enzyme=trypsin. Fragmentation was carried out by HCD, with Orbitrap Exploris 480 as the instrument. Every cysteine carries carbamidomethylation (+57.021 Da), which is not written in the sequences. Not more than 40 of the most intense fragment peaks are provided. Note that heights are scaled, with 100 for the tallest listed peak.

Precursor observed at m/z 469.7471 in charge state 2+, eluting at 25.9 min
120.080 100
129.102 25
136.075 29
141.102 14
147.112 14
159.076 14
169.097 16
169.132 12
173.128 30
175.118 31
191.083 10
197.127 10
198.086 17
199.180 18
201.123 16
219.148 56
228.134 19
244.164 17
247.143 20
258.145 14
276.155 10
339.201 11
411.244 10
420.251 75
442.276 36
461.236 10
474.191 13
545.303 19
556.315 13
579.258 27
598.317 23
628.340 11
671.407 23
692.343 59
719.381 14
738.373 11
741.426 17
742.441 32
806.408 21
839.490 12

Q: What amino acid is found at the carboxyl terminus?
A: Lysine, K.

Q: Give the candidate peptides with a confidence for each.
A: FVISTDEK, probability 98%

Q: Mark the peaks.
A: 120.080: imm F | 129.102: y1-H2O | 147.112: y1 | 219.148: a2 | 247.143: b2 | 258.145: y2-H2O | 276.155: y2 | 579.258: y5 | 692.343: y6

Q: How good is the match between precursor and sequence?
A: Error in ppm: +4.2 (calculated m/z 469.7451).

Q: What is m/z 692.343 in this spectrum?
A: You are looking at y6 at m/z 692.343, which corresponds to the last 6 residues (ISTDEK), charge 1+.

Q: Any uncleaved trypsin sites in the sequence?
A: Missed cleavages: none.

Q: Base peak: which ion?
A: Ion: imm F. m/z: 120.080. Corresponds to the immonium ion of phenylalanine.